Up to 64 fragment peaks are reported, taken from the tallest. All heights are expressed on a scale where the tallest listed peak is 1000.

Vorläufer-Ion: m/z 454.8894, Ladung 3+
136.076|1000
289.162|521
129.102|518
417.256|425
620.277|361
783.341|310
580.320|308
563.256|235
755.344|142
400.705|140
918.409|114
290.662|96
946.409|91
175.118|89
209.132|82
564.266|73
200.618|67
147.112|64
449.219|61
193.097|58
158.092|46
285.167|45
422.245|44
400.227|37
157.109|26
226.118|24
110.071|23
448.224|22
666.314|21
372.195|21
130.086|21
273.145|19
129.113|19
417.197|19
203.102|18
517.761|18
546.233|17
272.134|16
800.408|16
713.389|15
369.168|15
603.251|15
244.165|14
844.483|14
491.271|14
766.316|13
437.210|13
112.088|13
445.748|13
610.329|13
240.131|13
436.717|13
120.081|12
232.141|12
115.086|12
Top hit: RQYDGYYKGGR
ID confidence: 0.99
Also possible: none in contention
Elemental formula: C60H87N19O18; Monoisotopic mass: 1361.6476 Da; Explained intensity: 80%; Backbone bonds with an ion: 8 of 10; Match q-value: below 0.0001
Fragment matches: 112.088 [imm R-NH3], 129.113 [a1], 136.076 [imm Y], 157.109 [y1-H2O], 158.092 [y1-NH3], 175.118 [y1], 200.618 [y4-NH3^2], 209.132 [y4^2], 232.141 [y2], 272.134 [y3-NH3], 285.167 [b2], 289.162 [y3], 290.662 [y5^2], 372.195 [y6^2], 400.227 [y4-NH3], 400.705 [y7^2], 417.256 [y4], 449.219 [p-NH3^3], 546.233 [b4-NH3], 563.256 [b4], 580.320 [y5], 603.251 [b5-NH3], 620.277 [b5], 755.344 [a6], 766.316 [b6-NH3], 783.341 [b6], 800.408 [y7], 918.409 [a7], 946.409 [b7]

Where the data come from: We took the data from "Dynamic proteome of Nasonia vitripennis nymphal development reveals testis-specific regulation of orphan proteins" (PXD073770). The sample originates from Nasonia vitripennis. Cleavage enzyme: trypsin. Run on Q Exactive HF.